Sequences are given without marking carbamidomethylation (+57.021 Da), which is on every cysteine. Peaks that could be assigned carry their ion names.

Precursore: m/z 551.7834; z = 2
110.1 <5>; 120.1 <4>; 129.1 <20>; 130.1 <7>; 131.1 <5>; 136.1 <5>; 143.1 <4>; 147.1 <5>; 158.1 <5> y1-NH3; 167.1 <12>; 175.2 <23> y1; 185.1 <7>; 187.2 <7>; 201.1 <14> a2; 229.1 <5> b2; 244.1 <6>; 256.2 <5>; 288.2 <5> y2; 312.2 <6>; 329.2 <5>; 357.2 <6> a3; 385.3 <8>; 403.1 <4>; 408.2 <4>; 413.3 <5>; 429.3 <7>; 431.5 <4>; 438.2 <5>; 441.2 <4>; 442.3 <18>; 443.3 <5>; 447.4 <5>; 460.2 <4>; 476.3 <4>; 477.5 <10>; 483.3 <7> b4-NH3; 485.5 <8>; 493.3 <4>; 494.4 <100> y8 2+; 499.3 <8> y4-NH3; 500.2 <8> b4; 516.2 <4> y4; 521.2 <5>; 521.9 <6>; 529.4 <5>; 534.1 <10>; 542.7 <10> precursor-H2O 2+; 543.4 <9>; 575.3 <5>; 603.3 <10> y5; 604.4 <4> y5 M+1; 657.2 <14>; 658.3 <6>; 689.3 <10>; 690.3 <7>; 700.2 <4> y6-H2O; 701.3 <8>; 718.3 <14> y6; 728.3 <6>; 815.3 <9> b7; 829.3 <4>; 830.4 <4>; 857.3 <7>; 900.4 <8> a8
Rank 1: DLRN(deam)SNNLR 90% / DLRNSNN(deam)LR 10%
Elemental formula: C43H75N17O17
Calculated mass: 1101.5527 Da
Cleavages seen: 7 of 8

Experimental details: Sample organism: Plasmodium berghei anka. Recorded for this sample: strain: ANKA; extract: anti-HA co-immunoprecipitation. The fragment scans are low resolution (about ±0.5 m/z).